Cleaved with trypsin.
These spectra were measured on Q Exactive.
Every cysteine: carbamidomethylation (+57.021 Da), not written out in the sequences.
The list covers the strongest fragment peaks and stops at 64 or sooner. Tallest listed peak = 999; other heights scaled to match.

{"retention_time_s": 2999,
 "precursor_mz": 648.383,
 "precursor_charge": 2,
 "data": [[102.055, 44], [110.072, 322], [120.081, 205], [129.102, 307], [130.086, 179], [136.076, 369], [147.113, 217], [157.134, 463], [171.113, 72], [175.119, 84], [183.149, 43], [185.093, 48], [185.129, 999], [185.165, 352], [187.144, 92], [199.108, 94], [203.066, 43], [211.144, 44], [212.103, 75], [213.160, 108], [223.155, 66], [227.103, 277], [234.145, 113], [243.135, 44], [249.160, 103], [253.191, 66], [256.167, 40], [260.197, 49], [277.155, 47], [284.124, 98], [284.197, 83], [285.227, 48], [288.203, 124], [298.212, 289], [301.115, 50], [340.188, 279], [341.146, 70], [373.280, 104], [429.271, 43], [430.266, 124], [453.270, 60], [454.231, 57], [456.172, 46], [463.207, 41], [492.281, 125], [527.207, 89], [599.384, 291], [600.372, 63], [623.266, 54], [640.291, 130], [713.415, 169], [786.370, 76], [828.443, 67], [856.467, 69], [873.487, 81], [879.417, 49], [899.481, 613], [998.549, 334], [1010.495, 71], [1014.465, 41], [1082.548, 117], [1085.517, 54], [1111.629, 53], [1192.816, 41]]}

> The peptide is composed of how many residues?
Number of residues: 12.

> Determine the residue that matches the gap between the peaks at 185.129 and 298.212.
The gap comes to 113.083. The residue that fits is leucine or isoleucine (L/I), residue mass 113.084.

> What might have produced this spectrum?
LALVADNPELLK [0.99]

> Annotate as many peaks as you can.
y1	147.113
y2	260.197
y3	373.280
y5	599.384
y6	713.415
y7	828.443
y8	899.481
y9	998.549
y10	1111.629
b2	185.129
b3	298.212
y1-H2O	129.102
y1-NH3	130.086
a2	157.134
internal VA	171.113
internal LV-CO	185.165
internal PE-CO	199.108
internal NP	212.103
internal LV	213.160
internal PE	227.103
internal EL	243.135
internal ALV	284.197
internal ADN	301.115
internal PEL	340.188
internal NPE	341.146
internal PELL	453.270
internal NPEL	454.231
internal DNPE	456.172
imm E	102.055

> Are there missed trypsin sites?
Missed sites: 0.